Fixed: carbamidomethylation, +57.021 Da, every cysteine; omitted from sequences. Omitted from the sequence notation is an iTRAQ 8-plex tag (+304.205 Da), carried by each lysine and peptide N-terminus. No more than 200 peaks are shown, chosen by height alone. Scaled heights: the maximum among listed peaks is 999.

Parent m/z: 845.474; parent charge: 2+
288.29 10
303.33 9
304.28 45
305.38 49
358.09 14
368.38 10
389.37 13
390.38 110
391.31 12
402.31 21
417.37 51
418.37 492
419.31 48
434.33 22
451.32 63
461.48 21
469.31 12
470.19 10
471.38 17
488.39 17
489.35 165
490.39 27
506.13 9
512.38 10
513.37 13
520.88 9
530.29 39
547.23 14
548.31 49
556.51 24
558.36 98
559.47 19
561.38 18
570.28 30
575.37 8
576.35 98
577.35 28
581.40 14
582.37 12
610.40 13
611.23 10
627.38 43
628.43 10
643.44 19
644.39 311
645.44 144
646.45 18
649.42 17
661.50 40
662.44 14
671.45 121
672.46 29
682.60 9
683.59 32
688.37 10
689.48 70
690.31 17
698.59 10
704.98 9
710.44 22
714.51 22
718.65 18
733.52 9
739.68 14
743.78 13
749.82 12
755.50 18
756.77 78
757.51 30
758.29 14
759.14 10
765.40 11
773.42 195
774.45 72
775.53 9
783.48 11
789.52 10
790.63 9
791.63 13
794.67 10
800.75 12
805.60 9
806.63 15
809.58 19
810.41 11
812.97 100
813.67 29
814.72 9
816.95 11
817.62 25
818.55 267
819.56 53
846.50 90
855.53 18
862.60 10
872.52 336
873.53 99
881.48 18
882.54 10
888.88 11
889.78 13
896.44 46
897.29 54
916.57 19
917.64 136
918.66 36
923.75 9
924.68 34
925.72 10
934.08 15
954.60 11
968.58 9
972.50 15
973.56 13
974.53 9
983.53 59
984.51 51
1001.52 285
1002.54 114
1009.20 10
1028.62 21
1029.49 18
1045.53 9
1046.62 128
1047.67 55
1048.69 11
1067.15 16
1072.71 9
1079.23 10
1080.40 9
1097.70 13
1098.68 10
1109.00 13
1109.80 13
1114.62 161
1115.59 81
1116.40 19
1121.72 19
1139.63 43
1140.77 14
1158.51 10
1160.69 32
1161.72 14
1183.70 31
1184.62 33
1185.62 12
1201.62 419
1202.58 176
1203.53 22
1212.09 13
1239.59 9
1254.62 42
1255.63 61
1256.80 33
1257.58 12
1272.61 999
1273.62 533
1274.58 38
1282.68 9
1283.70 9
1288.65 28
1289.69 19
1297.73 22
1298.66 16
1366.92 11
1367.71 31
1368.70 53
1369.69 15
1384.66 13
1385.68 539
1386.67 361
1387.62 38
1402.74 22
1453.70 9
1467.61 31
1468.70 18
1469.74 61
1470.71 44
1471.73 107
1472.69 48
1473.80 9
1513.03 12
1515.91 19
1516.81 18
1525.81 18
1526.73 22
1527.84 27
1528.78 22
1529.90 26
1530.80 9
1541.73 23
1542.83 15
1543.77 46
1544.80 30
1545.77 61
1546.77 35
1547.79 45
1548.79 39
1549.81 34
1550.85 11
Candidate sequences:
1. IASLEVENQNLR (0.99)
Modifications: only the fixed ones
Molecular formula: C65[13C]7H124N21[15N]O24
Calculated monoisotopic mass: 1688.9364 Da
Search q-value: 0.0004
Neutral mass: 1688.933 Da
Fragment matches: 402.31 y_3 +NLR, 530.29 y_4 +Q, 644.39 y_5 +N, 773.42 y_6 +E, 872.52 y_7 +V, 1001.52 y_8 +E, 1114.62 y_9 +L, 1201.62 y_10 +S, 1272.61 y_11 +A, 418.37 b_1 +I, 489.35 b_2 +A, 576.35 b_3 +S, 689.48 b_4 +L, 818.55 b_5 +E, 917.64 b_6 +V, 1046.62 b_7 +E, 1160.69 b_8 +N, 1288.65 b_9 +Q, 1402.74 b_10 +N, 627.38 y_5-NH3, 983.53 y_8-H2O, 1183.70 y_10-H2O, 1184.62 y_10-NH3, 1254.62 y_11-H2O, 1255.63 y_11-NH3, 558.36 b_3-H2O, 671.45 b_4-H2O, 1028.62 b_7-H2O, 1385.68 b_10-NH3, 390.38 a_1, 548.31 a_3, 661.50 a_4, 419.31 b_1 isotope, 490.39 b_2 isotope, 559.47 b_3-H2O isotope, 577.35 b_3 isotope, 628.43 y_5-NH3 isotope, 645.44 y_5 isotope, 690.31 b_4 isotope, 774.45 y_6 isotope, 819.56 b_5 isotope, 873.53 y_7 isotope, 918.66 b_6 isotope, 1002.54 y_8 isotope, 1029.49 b_7-H2O isotope, 1047.67 b_7 isotope, 1115.59 y_9 isotope, 1161.72 b_8 isotope, 1185.62 y_10-NH3 isotope, 1202.58 y_10 isotope, 1256.80 y_11-NH3 isotope, 1273.62 y_11 isotope, 1289.69 b_9 isotope, 1386.67 b_10-NH3 isotope

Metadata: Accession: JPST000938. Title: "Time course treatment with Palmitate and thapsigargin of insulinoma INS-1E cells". The sample was prepared from Rattus rattus. Recorded for this sample: material: INS-1E insulinoma cells; strain: INS-1E. enzyme=trypsin. The spectra come from LTQ Orbitrap Velos, and fragmentation was by CID. Fragment m/z values are accurate only to about 0.5.